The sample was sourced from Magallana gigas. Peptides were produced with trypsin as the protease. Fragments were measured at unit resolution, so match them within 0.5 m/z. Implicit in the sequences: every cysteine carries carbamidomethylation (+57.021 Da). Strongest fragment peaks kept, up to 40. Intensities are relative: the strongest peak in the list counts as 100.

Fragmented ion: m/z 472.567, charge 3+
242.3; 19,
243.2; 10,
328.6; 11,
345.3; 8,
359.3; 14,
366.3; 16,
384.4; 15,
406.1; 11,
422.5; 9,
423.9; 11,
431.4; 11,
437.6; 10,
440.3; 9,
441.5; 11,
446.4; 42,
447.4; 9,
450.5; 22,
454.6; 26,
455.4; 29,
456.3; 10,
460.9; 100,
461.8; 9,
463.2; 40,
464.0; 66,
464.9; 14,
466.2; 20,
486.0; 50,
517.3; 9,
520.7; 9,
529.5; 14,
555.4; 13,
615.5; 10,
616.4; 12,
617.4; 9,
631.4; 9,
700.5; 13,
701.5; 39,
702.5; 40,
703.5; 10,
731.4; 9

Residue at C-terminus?
Arginine, written R.

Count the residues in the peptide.
Length: 13 residues.

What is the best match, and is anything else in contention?
#1 QNVNVTENASSPR [near certain]

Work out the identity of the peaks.
359.3 (y3), 431.4 (y8 2+), 446.4 (y4), 447.4 (y4 isotope), 450.5 (b8 2+), 486.0 (b9 2+), 517.3 (y5), 555.4 (b5), 631.4 (y6)

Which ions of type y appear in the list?
y3, y4, y5, y6 and y8.

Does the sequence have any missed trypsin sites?
Zero missed sites.

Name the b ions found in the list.
b5, b8 and b9.